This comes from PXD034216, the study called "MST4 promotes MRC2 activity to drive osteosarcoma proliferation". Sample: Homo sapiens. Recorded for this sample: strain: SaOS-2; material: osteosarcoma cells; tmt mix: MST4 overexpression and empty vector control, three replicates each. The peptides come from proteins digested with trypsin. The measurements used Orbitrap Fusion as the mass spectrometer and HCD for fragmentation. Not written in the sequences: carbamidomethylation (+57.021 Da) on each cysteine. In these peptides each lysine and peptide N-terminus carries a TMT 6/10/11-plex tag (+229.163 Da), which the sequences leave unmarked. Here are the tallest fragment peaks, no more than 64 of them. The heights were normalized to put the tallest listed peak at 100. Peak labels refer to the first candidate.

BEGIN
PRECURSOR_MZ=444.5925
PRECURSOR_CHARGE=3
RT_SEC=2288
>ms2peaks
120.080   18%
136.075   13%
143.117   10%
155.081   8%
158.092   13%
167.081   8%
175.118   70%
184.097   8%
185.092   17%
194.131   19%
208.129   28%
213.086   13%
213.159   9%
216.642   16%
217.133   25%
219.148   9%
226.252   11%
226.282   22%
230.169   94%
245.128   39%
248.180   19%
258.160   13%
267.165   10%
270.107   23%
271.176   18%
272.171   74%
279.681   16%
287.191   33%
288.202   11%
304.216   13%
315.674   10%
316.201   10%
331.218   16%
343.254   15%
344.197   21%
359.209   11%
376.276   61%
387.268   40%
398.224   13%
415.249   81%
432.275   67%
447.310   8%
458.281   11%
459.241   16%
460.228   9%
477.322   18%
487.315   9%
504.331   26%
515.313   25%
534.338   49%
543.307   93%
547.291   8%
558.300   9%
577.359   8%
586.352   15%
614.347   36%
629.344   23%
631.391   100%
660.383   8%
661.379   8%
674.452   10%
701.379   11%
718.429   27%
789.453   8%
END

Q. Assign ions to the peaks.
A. 175.118 = y1, 288.202 = y2, 387.268 = y3, 534.338 = y4, 631.391 = y5, 316.201 = y5++, 718.429 = y6, 789.453 = y7, 287.191 = b1, 415.249 = b2, 543.307 = b3, 614.347 = b4, 701.379 = b5, 158.092 = y1-NH3, 271.176 = y2-NH3, 398.224 = b2-NH3, 515.313 = a3, 586.352 = a4, 167.081 = int SP-H2O, 185.092 = int SP, 213.159 = int VL, 217.133 = int PF-CO, 245.128 = int PF, 344.197 = int PFV, 120.080 = immonium F, 230.169 = cleaved tag

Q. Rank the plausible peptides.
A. GQQASPFVLR (almost certain)

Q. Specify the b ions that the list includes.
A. b1, b2, b3, b4 and b5.

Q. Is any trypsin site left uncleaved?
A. Count: 0.

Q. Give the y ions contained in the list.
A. y1, y2, y3, y4, y5, y6 and y7.

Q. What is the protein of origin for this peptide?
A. Mediator of RNA polymerase II transcription subunit 18 (MED18, Q9BUE0), residues 62 to 71.